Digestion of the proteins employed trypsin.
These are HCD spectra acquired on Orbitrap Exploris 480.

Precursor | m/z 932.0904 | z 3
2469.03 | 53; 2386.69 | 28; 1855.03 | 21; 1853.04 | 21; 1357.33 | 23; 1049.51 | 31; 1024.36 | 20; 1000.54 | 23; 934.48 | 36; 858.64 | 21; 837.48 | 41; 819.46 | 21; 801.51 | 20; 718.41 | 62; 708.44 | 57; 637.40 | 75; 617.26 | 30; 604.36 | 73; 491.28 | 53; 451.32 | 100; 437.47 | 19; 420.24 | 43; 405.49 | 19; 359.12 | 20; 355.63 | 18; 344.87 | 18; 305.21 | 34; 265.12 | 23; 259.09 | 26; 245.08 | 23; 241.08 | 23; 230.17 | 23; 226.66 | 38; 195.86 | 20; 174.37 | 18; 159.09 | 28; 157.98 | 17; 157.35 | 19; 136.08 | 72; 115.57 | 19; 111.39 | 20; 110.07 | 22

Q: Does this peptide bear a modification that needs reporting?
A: The answer is yes: a TMTpro tag on the N-terminus and a TMTpro tag on K18.

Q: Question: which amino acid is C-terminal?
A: Lysine, symbol K.

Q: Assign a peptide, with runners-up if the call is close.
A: (+304.21)-DALNTDDENDEEEYEAWK(+304.21) [0.99]

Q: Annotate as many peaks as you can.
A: 451.32 = y1+; 637.40 = y2+; 604.36 = b3+; 136.08 = immonium Y; 718.41 = b4+; 708.44 = y3+; 491.28 = b2+; 420.24 = b1+; 837.48 = y4+; 934.48 = b6+; 305.21 = cleaved tag; 1049.51 = b7+; 159.09 = immonium W; 259.09 = int(EE); 245.08 = int(DE); 1000.54 = y5+; 241.08 = int(EE-H2O); 819.46 = b5+; 359.12 = int(DEN)

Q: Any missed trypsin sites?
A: Missed sites: 0.

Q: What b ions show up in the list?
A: b1, b2, b3, b4, b5, b6 and b7.